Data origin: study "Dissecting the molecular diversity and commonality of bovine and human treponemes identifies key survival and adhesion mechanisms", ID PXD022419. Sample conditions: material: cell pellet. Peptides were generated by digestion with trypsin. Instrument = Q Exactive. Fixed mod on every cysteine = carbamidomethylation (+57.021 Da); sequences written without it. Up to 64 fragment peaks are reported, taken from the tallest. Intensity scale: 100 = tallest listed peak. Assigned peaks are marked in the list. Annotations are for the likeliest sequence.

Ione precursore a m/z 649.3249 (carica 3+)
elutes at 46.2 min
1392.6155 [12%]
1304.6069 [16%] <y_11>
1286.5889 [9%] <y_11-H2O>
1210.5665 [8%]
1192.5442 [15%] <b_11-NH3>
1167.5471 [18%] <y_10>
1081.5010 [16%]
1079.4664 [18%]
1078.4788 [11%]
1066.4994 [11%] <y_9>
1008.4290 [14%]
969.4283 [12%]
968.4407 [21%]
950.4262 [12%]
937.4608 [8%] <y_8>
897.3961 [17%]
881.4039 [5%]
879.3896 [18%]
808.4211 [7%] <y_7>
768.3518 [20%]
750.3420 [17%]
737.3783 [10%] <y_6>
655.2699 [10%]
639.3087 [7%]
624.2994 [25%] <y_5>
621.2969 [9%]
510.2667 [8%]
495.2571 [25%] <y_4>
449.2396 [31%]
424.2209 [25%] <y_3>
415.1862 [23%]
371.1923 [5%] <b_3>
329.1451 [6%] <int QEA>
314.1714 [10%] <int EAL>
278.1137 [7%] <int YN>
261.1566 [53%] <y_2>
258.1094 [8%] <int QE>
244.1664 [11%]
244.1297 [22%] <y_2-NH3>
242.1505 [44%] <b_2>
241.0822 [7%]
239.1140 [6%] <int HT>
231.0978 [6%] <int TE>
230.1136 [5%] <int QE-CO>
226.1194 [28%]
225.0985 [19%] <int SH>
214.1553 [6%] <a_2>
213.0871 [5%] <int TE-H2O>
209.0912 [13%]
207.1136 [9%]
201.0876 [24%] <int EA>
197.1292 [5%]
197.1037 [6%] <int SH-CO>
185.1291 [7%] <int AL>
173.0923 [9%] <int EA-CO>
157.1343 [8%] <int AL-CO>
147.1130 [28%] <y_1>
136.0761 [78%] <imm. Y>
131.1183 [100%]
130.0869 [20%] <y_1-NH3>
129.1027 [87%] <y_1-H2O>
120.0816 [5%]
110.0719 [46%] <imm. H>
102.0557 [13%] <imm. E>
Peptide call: LQEALSHTEEAIEAYNK (99%)
Precursor mass error: +5.1 ppm; Share of listed intensity explained: 60%; Bond coverage: 13 of 16; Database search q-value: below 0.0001; Observed mass: 1944.953 Da; Order taken from the database: L1-Q2, A4-S6